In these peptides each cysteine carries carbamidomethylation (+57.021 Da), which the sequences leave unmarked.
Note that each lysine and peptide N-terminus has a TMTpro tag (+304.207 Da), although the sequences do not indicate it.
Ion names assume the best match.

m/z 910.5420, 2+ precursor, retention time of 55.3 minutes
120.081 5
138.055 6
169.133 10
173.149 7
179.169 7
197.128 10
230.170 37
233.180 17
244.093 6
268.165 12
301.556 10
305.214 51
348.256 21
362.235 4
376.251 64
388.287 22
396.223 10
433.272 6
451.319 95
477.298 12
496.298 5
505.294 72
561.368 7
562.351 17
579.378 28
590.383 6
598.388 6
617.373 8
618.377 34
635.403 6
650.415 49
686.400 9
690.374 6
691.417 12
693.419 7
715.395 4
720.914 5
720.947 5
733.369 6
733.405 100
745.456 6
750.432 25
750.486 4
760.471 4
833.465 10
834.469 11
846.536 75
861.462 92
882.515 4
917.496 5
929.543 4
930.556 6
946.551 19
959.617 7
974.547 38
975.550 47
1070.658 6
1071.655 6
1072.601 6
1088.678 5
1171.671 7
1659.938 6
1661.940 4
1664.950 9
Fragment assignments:
* 451.319 = y1
* 579.378 = y2
* 650.415 = y3
* 846.536 = y5
* 959.617 = y6
* 376.251 = b1
* 505.294 = b2
* 618.377 = b3
* 733.405 = b4
* 861.462 = b5
* 974.547 = b6
* 561.368 = y2-H2O
* 562.351 = y2-NH3
* 1070.658 = y7-NH3
* 715.395 = b4-H2O
* 348.256 = a1
* 477.298 = a2
* 590.383 = a3
* 833.465 = a5
* 946.551 = a6
* 169.133 = int(PV-CO)
* 197.128 = int(PV)
* 244.093 = int(DQ)
* 268.165 = int(PVA)
* 396.223 = int(PVAQ)
* 305.214 = cleaved tag
* 834.469 = a5 13C
* 975.550 = b6 13C
* 1071.655 = y7-NH3 13C
First choice: AELDQLPVAQK [99%]
Molecular formula: C69[13C]14H140N16[15N]4O24 | Bond coverage: 9 of 10 | Neutral mass: 1819.069 Da

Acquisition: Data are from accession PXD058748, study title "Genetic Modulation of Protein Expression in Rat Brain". Material from Rattus norvegicus was analysed. Conditions of this sample: material: whole brain. The protein sample was treated with trypsin for digestion. Mass spectrometer: Orbitrap Fusion. Fragmentation method: HCD.